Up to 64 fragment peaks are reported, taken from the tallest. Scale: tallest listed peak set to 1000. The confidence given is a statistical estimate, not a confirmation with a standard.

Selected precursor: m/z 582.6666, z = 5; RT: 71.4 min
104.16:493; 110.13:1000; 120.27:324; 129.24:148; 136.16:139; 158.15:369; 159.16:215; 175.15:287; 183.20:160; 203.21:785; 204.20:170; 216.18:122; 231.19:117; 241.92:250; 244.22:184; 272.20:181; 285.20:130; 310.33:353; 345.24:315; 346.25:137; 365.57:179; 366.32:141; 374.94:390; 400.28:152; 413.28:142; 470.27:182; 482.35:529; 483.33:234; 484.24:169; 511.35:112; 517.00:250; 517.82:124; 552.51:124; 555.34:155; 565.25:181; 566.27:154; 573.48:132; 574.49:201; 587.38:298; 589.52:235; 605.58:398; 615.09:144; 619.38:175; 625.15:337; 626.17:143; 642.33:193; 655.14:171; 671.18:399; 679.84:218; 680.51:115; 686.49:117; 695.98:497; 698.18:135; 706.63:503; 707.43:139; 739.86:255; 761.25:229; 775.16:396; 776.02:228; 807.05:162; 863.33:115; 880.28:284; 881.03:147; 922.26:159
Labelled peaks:
104.16  immonium M
110.13  immonium H
120.27  immonium F
136.16  immonium Y
175.15  y1
203.21  a2
231.19  b2
241.92  y4²⁺
310.33  y5²⁺
345.24  y3
374.94  y6²⁺
482.35  y4
483.33  y4 isotope
619.38  y5
625.15  b10²⁺ or y11²⁺
706.63  y12²⁺
775.16  y13²⁺
863.33  y7
880.28  y15²⁺
Possible identities: {"MVDFHGWMM(ox)PLHYGSQLDEHHAVR": "50%", "MVDFHGWM(ox)MPLHYGSQLDEHHAVR": "50%"}
The doubt is over which residue is modified.
Measured neutral mass: 2908.297 Da

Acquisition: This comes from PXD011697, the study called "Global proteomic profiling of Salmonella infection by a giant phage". Taxon: Salmonella phage SPN3US. Conditions of this sample: material: cells; medium: M9CA medium with glucose. Proteins were digested with trypsin. For these measurements the instrument was Orbitrap Fusion Lumos. MS2 resolution: low (0.5 m/z tolerance).